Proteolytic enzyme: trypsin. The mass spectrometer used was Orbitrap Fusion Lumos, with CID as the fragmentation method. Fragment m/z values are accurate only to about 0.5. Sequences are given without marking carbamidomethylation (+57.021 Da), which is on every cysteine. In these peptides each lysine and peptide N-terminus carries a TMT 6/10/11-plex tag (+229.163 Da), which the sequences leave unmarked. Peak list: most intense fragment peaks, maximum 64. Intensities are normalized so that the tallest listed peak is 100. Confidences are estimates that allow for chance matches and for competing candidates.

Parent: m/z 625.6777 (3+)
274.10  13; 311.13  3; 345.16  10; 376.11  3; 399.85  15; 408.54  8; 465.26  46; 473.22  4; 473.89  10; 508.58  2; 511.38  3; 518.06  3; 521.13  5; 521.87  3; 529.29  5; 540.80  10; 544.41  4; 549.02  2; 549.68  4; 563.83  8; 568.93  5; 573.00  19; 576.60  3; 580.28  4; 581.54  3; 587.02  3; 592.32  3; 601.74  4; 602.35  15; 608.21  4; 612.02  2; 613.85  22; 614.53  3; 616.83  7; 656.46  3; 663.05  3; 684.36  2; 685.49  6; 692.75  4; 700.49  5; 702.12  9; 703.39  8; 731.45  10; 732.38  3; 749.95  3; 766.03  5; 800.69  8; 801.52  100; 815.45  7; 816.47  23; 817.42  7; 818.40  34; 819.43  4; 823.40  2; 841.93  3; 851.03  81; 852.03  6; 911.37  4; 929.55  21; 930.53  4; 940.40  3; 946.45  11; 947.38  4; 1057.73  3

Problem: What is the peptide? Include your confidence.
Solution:
1) CVLTLLQSEEQAVR, 0.99

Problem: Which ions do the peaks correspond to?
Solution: 801.52 is b12 2+; 851.03 is b13 2+; 818.40 is y7; 816.47 is b5; 929.55 is b6; 573.00 is b8 2+; 602.35 is y5 or b3; 274.10 is y2; 946.45 is y8; 345.16 is y3; 731.45 is y6; 473.89 is y8 2+; 702.12 is b10 2+; 703.39 is b4; 817.42 is b5 M+1; 529.29 is b7 2+; 930.53 is b6 M+1; 819.43 is y7 M+1; 473.22 is y4; 947.38 is y8 M+1; 1057.73 is b7; 732.38 is y6 M+1

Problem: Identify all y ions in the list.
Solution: y2, y3, y4, y6, y7 and y8.

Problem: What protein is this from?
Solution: tRNA (32-2'-O)-methyltransferase regulator THADA (THADA, Q6YHU6), residues 1732 to 1745.

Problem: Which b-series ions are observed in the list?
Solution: b4, b5, b6, b7, b8, b10, b12 and b13.